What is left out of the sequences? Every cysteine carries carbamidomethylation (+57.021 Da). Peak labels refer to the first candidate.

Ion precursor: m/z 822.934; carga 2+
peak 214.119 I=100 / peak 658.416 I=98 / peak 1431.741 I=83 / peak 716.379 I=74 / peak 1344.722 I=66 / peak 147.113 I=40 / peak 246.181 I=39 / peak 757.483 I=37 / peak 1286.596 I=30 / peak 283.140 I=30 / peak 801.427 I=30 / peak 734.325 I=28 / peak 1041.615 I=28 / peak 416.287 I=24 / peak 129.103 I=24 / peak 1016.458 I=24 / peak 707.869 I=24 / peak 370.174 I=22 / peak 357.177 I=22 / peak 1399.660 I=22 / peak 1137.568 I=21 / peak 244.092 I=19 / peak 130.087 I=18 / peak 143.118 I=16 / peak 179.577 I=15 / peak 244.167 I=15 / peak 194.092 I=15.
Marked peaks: {"147.113": "y1 +K", "246.181": "y2 +V", "416.287": "y4 +GL", "658.416": "y6 +LE", "757.483": "y7 +V", "1041.615": "y9 +FH", "1344.722": "y12 +STD", "1431.741": "y13 +S", "716.379": "y13++", "214.119": "b2 +[Carbamyl]-GI", "1286.596": "b12", "129.103": "y1-H2O", "130.087": "y1-NH3", "707.869": "y13-NH3++", "283.140": "b3-H2O", "370.174": "b4-H2O"}
Peptide: [Carbamyl]-GISSTDFHVLEGLVK [80%] / another sequence or form [20%]
Precursor neutral mass: 1643.853 Da

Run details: The study's record names Spodoptera frugiperda and Trichoplusia ni. Recorded for this sample: strain: High Five; material: cells; extract: tryptic peptides, high pH reversed-phase prefractionated; method: MaxQuant Andromeda peak list, HCD FTMS. The protein sample was treated with trypsin for digestion. Fragment m/z values are singly charged equivalents where a charge could be assigned, and as recorded otherwise.